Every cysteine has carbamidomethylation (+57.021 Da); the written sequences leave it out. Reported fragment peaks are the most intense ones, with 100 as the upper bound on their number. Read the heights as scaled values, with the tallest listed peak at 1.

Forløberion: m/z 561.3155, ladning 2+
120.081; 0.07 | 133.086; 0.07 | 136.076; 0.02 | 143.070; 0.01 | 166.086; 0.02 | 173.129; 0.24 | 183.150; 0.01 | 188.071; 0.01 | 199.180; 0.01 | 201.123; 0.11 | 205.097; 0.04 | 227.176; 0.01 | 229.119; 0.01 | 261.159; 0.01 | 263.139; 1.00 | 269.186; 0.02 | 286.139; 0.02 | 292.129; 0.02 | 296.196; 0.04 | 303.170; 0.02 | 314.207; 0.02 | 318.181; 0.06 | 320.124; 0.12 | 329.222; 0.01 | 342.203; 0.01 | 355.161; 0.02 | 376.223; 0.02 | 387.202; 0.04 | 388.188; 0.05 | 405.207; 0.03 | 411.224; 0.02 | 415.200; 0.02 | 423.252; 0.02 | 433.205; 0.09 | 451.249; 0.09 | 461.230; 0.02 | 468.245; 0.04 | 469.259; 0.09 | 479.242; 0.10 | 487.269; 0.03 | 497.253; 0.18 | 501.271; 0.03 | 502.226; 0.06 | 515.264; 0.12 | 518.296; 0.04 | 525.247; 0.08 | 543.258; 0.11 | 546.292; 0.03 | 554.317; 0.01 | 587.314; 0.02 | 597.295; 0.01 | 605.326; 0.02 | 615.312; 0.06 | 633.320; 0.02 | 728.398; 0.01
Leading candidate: SLLDGFLLPF 0.99
Molecular formula: C56H84N10O14
Error: -0.4 ppm
Matched intensity: 60%
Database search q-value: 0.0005
Protein match: Glycerol-3-phosphate acyltransferase 2, mitochondrial (Gpat2, Q14DK4)
Species: Mus musculus
Neutral mass: 1120.616 Da
Ions assigned: 166.086 -> y1; 263.139 -> y2; 376.223 -> y3; 201.123 -> b2; 314.207 -> b3; 633.320 -> b6; 296.196 -> b3-H2O; 411.224 -> b4-H2O; 468.245 -> b5-H2O; 615.312 -> b6-H2O; 728.398 -> b7-H2O; 173.129 -> a2; 605.326 -> a6; 199.180 -> LL-CO internal; 205.097 -> GF internal; 227.176 -> LL internal; 229.119 -> LD internal; 261.159 -> FL internal; 286.139 -> LDG internal; 318.181 -> GFL internal; 320.124 -> DGF internal; 342.203 -> LLD internal; 433.205 -> LDGF internal; 120.081 -> imm(F)

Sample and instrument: The sample originates from Mus musculus. The study asks how the mitochondrial scaffold protein ASZ1 organises pachytene piRNA biogenesis. ASZ1 was immunoprecipitated from adult wild-type mouse testes, with rabbit IgG as the control, and co-purifying proteins were identified by mass spectrometry. Recorded for this sample: material: testis; genotype: wild type; time: adult; extract: immunoprecipitate. The digest was prepared with trypsin. Which instrument? Q Exactive. Fragment peaks have been charge-reduced to 1+ wherever their charge could be determined.